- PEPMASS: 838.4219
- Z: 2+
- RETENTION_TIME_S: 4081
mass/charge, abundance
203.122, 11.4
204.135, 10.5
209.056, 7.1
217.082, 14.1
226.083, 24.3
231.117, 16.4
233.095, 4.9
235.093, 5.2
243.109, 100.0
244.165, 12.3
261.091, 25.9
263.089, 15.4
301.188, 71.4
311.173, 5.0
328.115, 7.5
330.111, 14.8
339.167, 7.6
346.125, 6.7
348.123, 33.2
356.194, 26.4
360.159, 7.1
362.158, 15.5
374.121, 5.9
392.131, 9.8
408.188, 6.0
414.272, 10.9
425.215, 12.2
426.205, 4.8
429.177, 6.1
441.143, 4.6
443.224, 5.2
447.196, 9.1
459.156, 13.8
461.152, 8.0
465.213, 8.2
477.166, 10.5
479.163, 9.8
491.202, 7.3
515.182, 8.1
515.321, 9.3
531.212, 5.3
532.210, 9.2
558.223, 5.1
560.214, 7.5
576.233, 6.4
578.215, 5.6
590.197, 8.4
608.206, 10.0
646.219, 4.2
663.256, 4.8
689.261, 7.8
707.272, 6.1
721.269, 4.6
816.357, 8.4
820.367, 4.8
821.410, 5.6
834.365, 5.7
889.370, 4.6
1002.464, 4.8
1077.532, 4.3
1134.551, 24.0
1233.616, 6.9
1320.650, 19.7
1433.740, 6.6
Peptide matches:
1) NQISVGSC(cam)SEVTLPGK	99%
Precursor error: +2.7 ppm
Explained intensity: 46%
Cleavages seen: 9 of 15
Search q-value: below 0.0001
Order taken from the database: N1-Q2, S7-V11, G15-K16
Fragment assignments: y2 (204.135), y3 (301.188), y4 (414.272), y5 (515.321), y10 (1077.532), y11 (1134.551), y12 (1233.616), y13 (1320.650), y14 (1433.740), b2 (243.109), b3 (356.194), b4 (443.224), b2-NH3 (226.083), b3-NH3 (339.167), b4-H2O (425.215), int SE (217.082)

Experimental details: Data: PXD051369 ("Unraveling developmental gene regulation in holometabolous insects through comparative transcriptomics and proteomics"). Taxonomy: Bombyx mori. Sample details: material: whole animal; time: pupa, day 3 post-pupation; stage: pupa. For digestion, trypsin was used. Spectra from Orbitrap Exploris 480, fragmentation method HCD.